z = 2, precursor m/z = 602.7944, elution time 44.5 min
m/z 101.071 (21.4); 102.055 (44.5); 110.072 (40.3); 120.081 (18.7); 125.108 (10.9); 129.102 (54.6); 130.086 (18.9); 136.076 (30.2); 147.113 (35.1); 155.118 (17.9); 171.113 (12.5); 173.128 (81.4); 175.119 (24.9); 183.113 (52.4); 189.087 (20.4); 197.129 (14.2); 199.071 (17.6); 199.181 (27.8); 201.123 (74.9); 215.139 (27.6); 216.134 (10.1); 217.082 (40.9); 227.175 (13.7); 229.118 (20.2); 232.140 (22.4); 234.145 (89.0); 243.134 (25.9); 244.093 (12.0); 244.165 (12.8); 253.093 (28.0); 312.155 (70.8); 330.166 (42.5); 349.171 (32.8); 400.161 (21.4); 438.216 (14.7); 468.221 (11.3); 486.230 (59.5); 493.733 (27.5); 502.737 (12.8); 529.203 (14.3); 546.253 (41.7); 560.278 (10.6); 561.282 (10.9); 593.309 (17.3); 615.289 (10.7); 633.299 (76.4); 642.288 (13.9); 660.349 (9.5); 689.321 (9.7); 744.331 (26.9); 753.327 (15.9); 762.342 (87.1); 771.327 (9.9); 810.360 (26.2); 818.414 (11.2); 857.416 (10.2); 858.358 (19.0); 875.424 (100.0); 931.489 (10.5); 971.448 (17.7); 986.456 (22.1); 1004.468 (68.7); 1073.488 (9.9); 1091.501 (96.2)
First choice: LSELEFHN[+0.9840]SK [confident]
Formula: C53H81N13O19 | Monoisotopic mass: 1203.5772 Da | Mass error: -2.4 ppm | Intensity explained: 79% | Bonds covered: 9 of 9 | Source protein: Periplakin (PPL, O60437) | Position in protein: 1544-1553 | Species: Homo sapiens | Order taken from the database: none
Ion assignments: 102.055 [Imm-E]; 110.072 [Imm-H]; 120.081 [Imm-F]; 129.102 [y1-H2O]; 130.086 [y1-NH3]; 147.113 [y1]; 173.128 [a2]; 183.113 [b2-H2O]; 189.087 [int SE-CO]; 199.071 [int SE-H2O]; 201.123 [b2]; 215.139 [int EL-CO]; 216.134 [y2-H2O]; 217.082 [int SE]; 234.145 [y2]; 243.134 [int EL]; 253.093 [int HN[+0.9840]]; 312.155 [b3-H2O]; 330.166 [b3]; 349.171 [y3]; 400.161 [int FHN[+0.9840]]; 438.216 [y7²⁺]; 468.221 [y4-H2O]; 486.230 [y4]; 493.733 [y8-H2O²⁺]; 502.737 [y8²⁺]; 529.203 [int EFHN[+0.9840]]; 546.253 [y9²⁺]; 615.289 [y5-H2O]; 633.299 [y5]; 744.331 [y6-H2O]; 762.342 [y6]; 857.416 [y7-H2O]; 875.424 [y7]; 971.448 [b8]; 986.456 [y8-H2O]; 1004.468 [y8]; 1073.488 [y9-H2O]; 1091.501 [y9]

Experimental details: This one is from Homo sapiens. The sample: material: saliva; clinical group: healthy; fraction: 5. enzyme=trypsin. Note that fragmentation was by HCD.